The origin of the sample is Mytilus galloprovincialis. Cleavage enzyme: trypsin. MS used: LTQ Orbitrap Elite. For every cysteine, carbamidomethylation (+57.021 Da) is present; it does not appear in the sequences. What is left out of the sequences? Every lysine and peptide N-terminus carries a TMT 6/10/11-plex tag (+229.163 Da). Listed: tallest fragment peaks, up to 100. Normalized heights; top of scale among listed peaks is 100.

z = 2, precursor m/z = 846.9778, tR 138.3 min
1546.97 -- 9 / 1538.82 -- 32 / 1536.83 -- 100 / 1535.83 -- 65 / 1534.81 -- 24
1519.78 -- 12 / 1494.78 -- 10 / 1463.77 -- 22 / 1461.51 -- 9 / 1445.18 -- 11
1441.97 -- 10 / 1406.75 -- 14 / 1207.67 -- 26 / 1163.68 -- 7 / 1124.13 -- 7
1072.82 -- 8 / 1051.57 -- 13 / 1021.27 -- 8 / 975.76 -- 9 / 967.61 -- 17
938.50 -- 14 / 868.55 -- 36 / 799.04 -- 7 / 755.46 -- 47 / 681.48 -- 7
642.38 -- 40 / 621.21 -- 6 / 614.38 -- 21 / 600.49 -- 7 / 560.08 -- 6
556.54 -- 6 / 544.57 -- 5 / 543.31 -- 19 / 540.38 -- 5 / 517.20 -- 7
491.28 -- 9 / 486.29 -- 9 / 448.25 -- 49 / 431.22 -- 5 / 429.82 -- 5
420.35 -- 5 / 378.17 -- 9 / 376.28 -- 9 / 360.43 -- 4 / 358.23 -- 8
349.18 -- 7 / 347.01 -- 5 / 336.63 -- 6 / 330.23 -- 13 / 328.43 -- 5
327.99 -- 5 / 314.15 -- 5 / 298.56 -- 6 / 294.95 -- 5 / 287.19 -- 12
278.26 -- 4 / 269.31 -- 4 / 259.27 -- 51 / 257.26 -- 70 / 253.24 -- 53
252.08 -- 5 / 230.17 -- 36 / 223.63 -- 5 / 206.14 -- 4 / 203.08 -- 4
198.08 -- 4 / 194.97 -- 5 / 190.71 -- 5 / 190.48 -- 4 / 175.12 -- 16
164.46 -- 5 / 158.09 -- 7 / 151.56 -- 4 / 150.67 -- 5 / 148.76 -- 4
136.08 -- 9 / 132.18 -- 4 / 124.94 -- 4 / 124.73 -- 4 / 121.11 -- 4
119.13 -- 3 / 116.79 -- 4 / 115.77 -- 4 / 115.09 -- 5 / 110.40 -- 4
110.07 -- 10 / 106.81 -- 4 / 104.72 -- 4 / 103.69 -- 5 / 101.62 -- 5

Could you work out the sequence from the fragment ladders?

The 2+ precursor at m/z 846.9778 corresponds to a neutral mass of 1691.941 Da.

y ladder, read from the C-terminal end, beginning with water plus a proton (19.018):
y1 175.12: +156.10 = R
y3 349.18: +174.06 = possibly S + S
y4 448.25: +99.07 = V
y(n) 938.50: +490.25 = residues not identified by this step
y(n) 1051.57: +113.07 = L/I
y(n) 1207.67: +156.10 = a gap that fits R, or G + V (order open)
y(n) 1406.75: +199.08 = a gap that fits A + Q (order open)
The last y ion falls 286.20 short of MH+, which corresponds to G with the terminal +229.16

The b ions, taken from the N-terminus, build up from a proton (1.007):
b1 287.19: +286.18 = G with the terminal +229.16
b2 358.23: +71.04 = A
b3 486.29: +128.06 = Q
b4 543.31: +57.02 = G
b5 642.38: +99.07 = V
b6 755.46: +113.08 = L/I
b7 868.55: +113.09 = L/I
b8 967.61: +99.06 = V

b 967.61 plus y 448.25 differs from the neutral mass plus two protons by 278.10 = a gap that fits D + Y, or F + M, or M + M(+15.99) (order open)

So far the sequence reads GAQGVLLV<gap 278.10>V<gap 174.06>R, with masses in place of the unread parts. Any L could be I.

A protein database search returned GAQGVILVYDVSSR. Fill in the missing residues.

Gap 278.10 -> YD (278.090)
Gap 174.06 -> SS (174.064)
The peptide's calculated mass is 1691.941 Da.

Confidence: 99%
Assigned peaks: 175.12 y1 +R, 349.18 y3 +SS, 448.25 y4 +V, 938.50 y8, 1051.57 y9 +I, 1207.67 y11 +GV, 1406.75 y13 +AQ, 287.19 b1 +G, 358.23 b2 +A, 486.29 b3 +Q, 543.31 b4 +G, 642.38 b5 +V, 755.46 b6 +I, 868.55 b7 +L, 967.61 b8 +V, 158.09 y1-NH3, 431.22 y4-NH3, 330.23 a2, 614.38 a5, 378.17 VYD internal, 136.08 imm. Y, 230.17 whole tag